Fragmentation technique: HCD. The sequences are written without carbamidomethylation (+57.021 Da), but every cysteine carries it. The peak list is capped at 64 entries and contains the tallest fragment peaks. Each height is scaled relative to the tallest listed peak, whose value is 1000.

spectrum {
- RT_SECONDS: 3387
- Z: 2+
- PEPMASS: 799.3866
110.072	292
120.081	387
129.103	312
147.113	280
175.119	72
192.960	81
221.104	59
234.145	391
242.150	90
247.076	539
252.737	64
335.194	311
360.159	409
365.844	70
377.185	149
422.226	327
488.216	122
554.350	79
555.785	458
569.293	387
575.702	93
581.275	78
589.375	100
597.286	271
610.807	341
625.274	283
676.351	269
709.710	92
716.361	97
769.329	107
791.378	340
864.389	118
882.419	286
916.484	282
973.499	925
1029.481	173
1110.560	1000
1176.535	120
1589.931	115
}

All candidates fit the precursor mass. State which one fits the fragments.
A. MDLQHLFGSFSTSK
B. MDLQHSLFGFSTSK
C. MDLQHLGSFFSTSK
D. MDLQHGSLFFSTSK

MDLQHGSLFFSTSK, choice D.

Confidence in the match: 99%
Ions assigned:
147.113 y1 +K
234.145 y2 +S
335.194 y3 +T
422.226 y4 +S
569.293 y5 +F
716.361 y6 +F
916.484 y8 +SL
973.499 y9 +G
1110.560 y10 +H
555.785 y10^2
676.351 y12^2 +LQ
247.076 b2 +MD
360.159 b3 +L
488.216 b4 +Q
625.274 b5 +H
769.329 b7 +GS
882.419 b8 +L
1029.481 b9 +F
1176.535 b10 +F
129.103 y1-H2O
610.807 y11-H2O^2
864.389 b8-H2O
597.286 a5
242.150 internal-LQ
110.072 immonium H
120.081 immonium F